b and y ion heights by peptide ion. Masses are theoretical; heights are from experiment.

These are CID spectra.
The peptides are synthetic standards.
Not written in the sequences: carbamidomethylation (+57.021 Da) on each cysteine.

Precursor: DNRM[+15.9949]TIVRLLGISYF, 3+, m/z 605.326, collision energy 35
[230.077, 1] b2;
[267.110, 1] b4(2+);
[317.634, 1] b5(2+);
[329.150, 5] y2;
[374.176, 1] b6(2+);
[386.178, 1] b3;
[416.182, 16] y3;
[423.711, 1] b7(2+);
[501.761, 2] b8(2+);
[529.266, 2] y4;
[534.316, 2] y9(2+);
[558.303, 2] b9(2+);
[586.287, 7] y5;
[614.845, 19] b10(2+);
[634.261, 1] b5;
[641.382, 1] y11(2+);
[643.356, 5] b11(2+);
[699.898, 100] b12(2+);
[743.414, 24] b13(2+);
[747.345, 1] b6;
[792.950, 1] y13(2+);
[812.455, 1] y7;
[824.946, 86] b14(2+);
[846.414, 1] b7;
[849.972, 1] y14(2+);
[968.556, 1] y8;
[1067.625, 1] y9;
[1285.704, 1] b11

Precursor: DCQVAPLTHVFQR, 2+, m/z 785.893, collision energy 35
[276.065, 5] b2;
[303.178, 2] y2;
[394.214, 1] y6(2+);
[404.123, 12] b3;
[450.246, 8] y3;
[499.283, 4] y8(2+);
[503.192, 16] b4;
[534.801, 4] y9(2+);
[549.314, 6] y4;
[561.274, 1] b10(2+);
[574.229, 14] b5;
[584.335, 2] y10(2+);
[634.808, 1] b11(2+);
[648.365, 4] y11(2+);
[671.282, 1] b6;
[686.373, 11] y5;
[698.838, 1] b12(2+);
[728.380, 28] y12(2+);
[885.413, 3] b8;
[900.505, 2] y7;
[997.558, 100] y8;
[1022.472, 3] b9;
[1068.595, 49] y9;
[1121.541, 7] b10;
[1167.663, 9] y10;
[1268.609, 2] b11;
[1295.722, 2] y11;
[1396.668, 3] b12

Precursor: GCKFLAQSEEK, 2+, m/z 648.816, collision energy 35
[218.059, 5] b2;
[276.155, 11] y2;
[303.657, 2] b5(2+);
[346.154, 13] b3;
[346.167, 13] y6(2+);
[402.709, 2] y7(2+);
[403.205, 1] b7(2+);
[405.198, 2] y3;
[446.721, 2] b8(2+);
[476.243, 6] y8(2+);
[492.230, 24] y4;
[493.223, 31] b4;
[540.290, 32] y9(2+);
[575.763, 1] b10(2+);
[606.307, 29] b5;
[620.289, 28] y5;
[620.306, 28] y10(2+);
[677.344, 12] b6;
[691.326, 63] y6;
[804.410, 76] y7;
[805.403, 37] b7;
[892.435, 4] b8;
[951.478, 100] y8;
[1021.477, 19] b9;
[1079.573, 18] y9;
[1150.520, 15] b10

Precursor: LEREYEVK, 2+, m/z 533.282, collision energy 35
[147.113, 1] y1;
[243.134, 1] b2;
[246.181, 30] y2;
[264.642, 1] b4(2+);
[334.169, 1] y5(2+);
[375.224, 1] y3;
[399.235, 2] b3;
[410.695, 1] b6(2+);
[412.219, 8] y6(2+);
[460.230, 1] b7(2+);
[476.740, 1] y7(2+);
[528.278, 3] b4;
[538.287, 1] y4;
[667.330, 2] y5;
[691.341, 5] b5;
[820.384, 100] b6;
[823.431, 1] y6;
[919.452, 38] b7;
[952.473, 1] y7